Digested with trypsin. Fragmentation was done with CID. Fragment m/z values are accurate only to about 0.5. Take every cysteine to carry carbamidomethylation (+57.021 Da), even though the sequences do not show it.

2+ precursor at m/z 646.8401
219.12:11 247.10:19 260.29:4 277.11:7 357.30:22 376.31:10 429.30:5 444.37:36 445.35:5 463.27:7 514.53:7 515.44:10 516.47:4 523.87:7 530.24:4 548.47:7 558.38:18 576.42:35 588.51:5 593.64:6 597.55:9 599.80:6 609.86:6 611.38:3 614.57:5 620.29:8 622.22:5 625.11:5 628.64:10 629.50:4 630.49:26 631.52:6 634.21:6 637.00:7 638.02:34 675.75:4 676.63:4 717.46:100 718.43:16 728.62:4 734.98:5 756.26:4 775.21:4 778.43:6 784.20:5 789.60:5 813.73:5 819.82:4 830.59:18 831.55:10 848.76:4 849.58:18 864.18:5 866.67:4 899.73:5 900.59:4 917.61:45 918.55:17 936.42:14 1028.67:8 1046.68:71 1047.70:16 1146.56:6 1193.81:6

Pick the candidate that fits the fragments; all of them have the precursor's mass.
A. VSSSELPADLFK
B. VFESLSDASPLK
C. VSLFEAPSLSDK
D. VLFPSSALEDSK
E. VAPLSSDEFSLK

The peptide is VFESLSDASPLK (B). How many b and y ions match? 4 for A, 20 for B, 6 for C, 4 for D and 4 for E.

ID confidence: 0.99
Peak identities: y7 = 717.46, y10 = 1046.68, y9 = 917.61, y4 = 444.37, b5 = 576.42, precursor-18^2+ = 638.02, y6 = 630.49, y3 = 357.30, b2 = 247.10, y8 = 830.59, b5-18 = 558.38, b8 = 849.58, y10 13C = 1047.70, y7 13C = 718.43, b9 = 936.42, a2 = 219.12, y5 = 515.44, b3 = 376.31, y11^2+ = 597.55, y10-18 = 1028.67, b4 = 463.27, y10^2+ = 523.87, a5 = 548.47, b11 = 1146.56, b7 = 778.43, y6 13C = 631.52, y11 = 1193.81, y2 = 260.29, y5 13C = 516.47